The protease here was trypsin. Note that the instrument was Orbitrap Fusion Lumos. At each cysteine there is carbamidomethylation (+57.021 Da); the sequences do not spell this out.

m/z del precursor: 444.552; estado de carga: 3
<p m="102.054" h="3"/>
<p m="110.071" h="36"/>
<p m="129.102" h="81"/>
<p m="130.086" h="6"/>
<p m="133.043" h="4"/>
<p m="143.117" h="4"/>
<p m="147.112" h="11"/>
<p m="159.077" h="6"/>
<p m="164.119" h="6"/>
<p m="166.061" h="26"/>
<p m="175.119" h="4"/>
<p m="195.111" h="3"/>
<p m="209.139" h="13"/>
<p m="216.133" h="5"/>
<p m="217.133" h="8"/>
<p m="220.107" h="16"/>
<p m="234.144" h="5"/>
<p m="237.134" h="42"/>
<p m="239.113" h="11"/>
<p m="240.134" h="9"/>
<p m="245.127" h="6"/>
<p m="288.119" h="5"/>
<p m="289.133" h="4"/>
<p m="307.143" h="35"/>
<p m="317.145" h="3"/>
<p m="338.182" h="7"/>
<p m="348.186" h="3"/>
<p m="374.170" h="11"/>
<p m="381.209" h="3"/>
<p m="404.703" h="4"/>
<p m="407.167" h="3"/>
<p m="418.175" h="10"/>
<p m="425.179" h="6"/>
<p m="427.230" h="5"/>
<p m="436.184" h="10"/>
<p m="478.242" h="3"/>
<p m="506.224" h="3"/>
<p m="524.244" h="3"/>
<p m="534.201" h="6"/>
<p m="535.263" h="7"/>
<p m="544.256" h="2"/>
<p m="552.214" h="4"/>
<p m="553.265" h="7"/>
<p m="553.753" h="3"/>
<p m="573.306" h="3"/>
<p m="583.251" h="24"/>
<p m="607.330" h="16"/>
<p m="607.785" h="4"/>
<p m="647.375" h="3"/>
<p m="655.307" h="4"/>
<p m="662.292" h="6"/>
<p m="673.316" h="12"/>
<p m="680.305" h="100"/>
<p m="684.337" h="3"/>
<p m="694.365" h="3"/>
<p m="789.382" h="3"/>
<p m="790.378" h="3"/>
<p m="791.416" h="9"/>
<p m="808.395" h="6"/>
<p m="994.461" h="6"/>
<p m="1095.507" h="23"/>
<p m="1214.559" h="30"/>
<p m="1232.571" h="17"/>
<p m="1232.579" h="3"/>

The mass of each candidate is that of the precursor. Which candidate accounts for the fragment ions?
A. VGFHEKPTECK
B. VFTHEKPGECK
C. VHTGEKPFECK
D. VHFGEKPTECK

Which one? C, VHTGEKPFECK. b and y ions matched in the spectrum: 4 for A, 5 for B, 13 for C and 6 for D.

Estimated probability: 0.99
Ions assigned: 147.11 y1, 307.14 y2, 436.18 y3, 583.25 y4, 680.31 y5, 808.40 y6, 404.70 y6²⁺, 994.46 y8, 1095.51 y9, 1232.57 y10, 237.13 b2, 338.18 b3, 524.24 b5, 129.10 y1-H2O, 130.09 y1-NH3, 289.13 y2-H2O, 418.18 y3-H2O, 662.29 y5-H2O, 1214.56 y10-H2O, 607.79 y10-H2O²⁺, 209.14 a2, 159.08 internal TG, 217.13 internal PF-CO, 239.11 internal HT, 245.13 internal PF, 288.12 internal TGE, 374.17 internal PFE, 425.18 internal HTGE, 534.20 internal PFEC, 102.05 imm E, 110.07 imm H, 133.04 imm C(cam)